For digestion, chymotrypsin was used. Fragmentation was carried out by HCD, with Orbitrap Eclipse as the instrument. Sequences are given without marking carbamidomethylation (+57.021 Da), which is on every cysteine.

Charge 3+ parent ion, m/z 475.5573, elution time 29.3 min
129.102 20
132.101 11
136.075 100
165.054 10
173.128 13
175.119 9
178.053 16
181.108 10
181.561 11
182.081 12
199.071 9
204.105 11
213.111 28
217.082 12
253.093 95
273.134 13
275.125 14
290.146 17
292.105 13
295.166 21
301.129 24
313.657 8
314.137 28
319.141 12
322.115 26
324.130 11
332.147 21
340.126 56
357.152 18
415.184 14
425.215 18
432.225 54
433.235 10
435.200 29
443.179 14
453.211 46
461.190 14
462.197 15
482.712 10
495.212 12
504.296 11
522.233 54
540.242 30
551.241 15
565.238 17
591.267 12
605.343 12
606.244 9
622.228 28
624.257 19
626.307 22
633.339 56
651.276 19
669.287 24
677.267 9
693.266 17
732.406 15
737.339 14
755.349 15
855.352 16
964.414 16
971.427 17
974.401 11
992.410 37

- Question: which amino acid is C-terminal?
  Arginine (R).

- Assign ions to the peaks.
  175.119: y1 +R | 290.146: y2 +D | 462.197: y4 +GD | 622.228: y5 +C | 693.266: y6 +A | 461.190: y8^2 +EV | 992.410: y9 +A | 504.296: b4 | 633.339: b5 +E | 732.406: b6 +V | 974.401: y9-18 | 605.343: a5 | 136.075: imm. Y

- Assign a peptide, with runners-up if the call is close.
  RYLAEVACGDDR, 0.99

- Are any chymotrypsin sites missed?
  2 missed: after Y2 and L3.

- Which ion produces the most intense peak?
  It is imm. Y at m/z 136.075: the immonium ion of tyrosine.

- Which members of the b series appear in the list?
  b4, b5 and b6.

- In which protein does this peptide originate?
  14-3-3 protein theta (YWHAQ, P27348), residues 127 to 138.